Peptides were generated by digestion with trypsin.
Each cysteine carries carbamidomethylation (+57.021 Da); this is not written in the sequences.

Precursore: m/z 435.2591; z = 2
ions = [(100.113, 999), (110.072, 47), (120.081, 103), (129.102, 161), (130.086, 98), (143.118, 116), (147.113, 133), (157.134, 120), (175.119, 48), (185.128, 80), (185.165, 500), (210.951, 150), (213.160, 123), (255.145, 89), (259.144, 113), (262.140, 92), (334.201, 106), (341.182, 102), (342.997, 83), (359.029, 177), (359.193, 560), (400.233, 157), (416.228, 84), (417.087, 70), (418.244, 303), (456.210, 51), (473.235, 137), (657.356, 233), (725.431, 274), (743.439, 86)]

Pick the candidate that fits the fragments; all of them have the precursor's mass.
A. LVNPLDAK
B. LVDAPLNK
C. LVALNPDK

Answer: C (LVALNPDK). The number of matched b and y ions is 3 for A, 3 for B and 6 for C.

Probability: 99%
Assignments: {"y1-H2O": 129.10, "y1-NH3": 130.09, "y1": 147.11, "a2": 185.17, "b2": 213.16, "y2": 262.14, "y3-H2O": 341.18, "y3": 359.19, "y4-NH3": 456.21, "y4": 473.24, "y6": 657.36}